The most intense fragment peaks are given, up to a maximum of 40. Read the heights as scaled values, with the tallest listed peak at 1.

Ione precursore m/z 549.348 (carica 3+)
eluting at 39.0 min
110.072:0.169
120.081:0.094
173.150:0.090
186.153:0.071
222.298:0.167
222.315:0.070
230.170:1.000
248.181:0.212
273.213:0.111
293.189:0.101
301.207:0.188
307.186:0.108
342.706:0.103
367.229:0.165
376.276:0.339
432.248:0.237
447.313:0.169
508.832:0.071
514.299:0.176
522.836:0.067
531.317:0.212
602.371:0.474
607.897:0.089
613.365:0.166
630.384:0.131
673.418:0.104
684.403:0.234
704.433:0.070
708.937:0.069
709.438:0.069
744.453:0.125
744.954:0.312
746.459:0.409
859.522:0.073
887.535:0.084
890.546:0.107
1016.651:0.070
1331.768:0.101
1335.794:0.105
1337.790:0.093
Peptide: (tmt)-AMVVGK(tmt)PEK(tmt) (near certain)
Modified residues: a TMT 6/10/11-plex tag on the N-terminus, a TMT 6/10/11-plex tag on K6 and a TMT 6/10/11-plex tag on K9
Matched intensity: 45%
Bonds covered: 6 of 8
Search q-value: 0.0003
Protein match: Haloacid dehalogenase-like hydrolase domain-containing protein 2 (Hdhd2, Q3UGR5)
Organism: Mus musculus
Stretches of unproven order: G5-K6, P7-E8
Annotated peaks: 230.170 is whole tag; 602.371 is y3; 376.276 is y1; 432.248 is b2; 531.317 is b3; 301.207 is b1; 630.384 is b4; 273.213 is a1; 673.418 is y8^2; 607.897 is y7^2; 508.832 is y5^2; 1016.651 is y5; 522.836 is b6^2

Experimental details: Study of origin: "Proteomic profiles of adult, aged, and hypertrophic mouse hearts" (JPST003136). Species: Mus musculus. Left ventricles homogenized and sonicated, trypsin digested, TMT 10-plex labelled, high-pH reversed-phase fractionated; nanoLC on Easy-nLC, 120 min gradient, Q-Exactive HF DDA top 15. The sample: strain: C57BL/6J; material: heart left ventricle. The protein sample was treated with trypsin for digestion. The fragments were produced by HCD.